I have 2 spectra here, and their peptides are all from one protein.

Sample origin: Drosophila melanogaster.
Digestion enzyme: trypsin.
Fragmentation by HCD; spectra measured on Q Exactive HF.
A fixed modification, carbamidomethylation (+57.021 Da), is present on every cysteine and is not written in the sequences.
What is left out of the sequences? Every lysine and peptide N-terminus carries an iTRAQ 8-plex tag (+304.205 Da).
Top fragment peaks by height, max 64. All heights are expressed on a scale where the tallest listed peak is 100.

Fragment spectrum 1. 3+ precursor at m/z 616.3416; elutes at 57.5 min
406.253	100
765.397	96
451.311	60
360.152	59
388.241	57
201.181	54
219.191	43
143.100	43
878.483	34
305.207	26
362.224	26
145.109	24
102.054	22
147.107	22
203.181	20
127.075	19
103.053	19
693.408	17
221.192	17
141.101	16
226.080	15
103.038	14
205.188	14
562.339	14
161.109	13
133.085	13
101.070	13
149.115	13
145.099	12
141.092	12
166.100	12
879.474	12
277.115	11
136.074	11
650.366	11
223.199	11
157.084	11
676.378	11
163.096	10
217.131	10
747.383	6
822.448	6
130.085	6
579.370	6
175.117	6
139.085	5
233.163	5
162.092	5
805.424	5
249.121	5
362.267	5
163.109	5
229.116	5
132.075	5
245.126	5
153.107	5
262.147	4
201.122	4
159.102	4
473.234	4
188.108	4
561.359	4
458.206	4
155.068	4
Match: TPFDLFENQK
Probability correct: 0.99
Identified fragments: {"y1": 451.31, "y2": 579.37, "y3": 693.41, "y4": 822.45, "b1": 406.25, "b3": 650.37, "b4": 765.40, "b5": 878.48, "y2-H2O": 561.36, "y2-NH3": 562.34, "y3-NH3": 676.38, "y4-NH3": 805.42, "b4-H2O": 747.38, "int PFD": 360.15, "int PFDL": 473.23, "immonium Q": 101.07, "immonium E": 102.05, "whole tag": 305.21}

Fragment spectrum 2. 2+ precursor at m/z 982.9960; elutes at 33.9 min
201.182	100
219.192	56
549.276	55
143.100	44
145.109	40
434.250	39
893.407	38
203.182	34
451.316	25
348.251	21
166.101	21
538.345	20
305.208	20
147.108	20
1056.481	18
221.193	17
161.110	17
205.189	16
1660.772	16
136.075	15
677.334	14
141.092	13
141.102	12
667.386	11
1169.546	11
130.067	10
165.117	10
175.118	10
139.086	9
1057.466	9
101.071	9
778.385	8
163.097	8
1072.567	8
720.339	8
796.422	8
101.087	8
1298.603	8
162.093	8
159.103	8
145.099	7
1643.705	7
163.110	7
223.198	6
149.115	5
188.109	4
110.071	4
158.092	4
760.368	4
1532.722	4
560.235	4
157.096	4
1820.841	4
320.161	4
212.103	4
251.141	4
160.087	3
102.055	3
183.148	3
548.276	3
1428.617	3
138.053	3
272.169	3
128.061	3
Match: EDQTDYLEESK
Probability correct: 0.99
Identified fragments: {"y1": 451.32, "y2": 538.35, "y3": 667.39, "y4": 796.42, "y6": 1072.57, "b1": 434.25, "b2": 549.28, "b3": 677.33, "b4": 778.39, "b5": 893.41, "b6": 1056.48, "b7": 1169.55, "b8": 1298.60, "b4-H2O": 760.37, "immonium Q": 101.07, "immonium E": 102.06, "immonium Y": 136.08, "whole tag": 305.21}

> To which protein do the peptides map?
Heat shock protein 83 (Hsp83, P02828).

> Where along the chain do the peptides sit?
EDQTDYLEESK (180-190), TPFDLFENQK (332-341).

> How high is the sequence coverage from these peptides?
The sequence coverage is 21 of 717 residues, equal to 3%.